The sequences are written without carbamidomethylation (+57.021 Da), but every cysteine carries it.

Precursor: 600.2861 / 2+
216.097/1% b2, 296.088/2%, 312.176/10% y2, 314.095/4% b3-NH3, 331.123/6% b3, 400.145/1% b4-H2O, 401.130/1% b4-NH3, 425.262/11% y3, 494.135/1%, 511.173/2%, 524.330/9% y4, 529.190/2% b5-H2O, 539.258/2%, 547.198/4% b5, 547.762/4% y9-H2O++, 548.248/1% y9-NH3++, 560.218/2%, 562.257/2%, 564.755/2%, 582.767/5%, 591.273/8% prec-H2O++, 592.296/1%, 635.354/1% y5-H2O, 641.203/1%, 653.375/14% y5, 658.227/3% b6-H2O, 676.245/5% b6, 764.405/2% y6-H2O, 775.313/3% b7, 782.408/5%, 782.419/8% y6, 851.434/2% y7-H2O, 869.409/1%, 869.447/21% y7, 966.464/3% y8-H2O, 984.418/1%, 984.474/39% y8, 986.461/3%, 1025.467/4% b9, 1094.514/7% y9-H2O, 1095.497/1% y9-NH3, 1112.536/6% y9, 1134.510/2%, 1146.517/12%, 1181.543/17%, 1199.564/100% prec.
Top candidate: SQDSEEVIHR (99%)
Mods: none
Molecular formula: C48H78N16O20
Calculated mass: 1198.5578 Da
Mass error: -0.2 ppm
Intensity explained: 82%
Bonds covered: 9 of 9
Protein: Guanylate kinase (gmk, Q9A7N9)
Residues: 144-153
Organism: Caulobacter vibrioides

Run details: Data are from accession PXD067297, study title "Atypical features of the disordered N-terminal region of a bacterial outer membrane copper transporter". The analysed material came from Caulobacter vibrioides NA1000. Peptides were produced with trypsin as the protease. Tandem mass spectra were obtained on timsTOF Pro.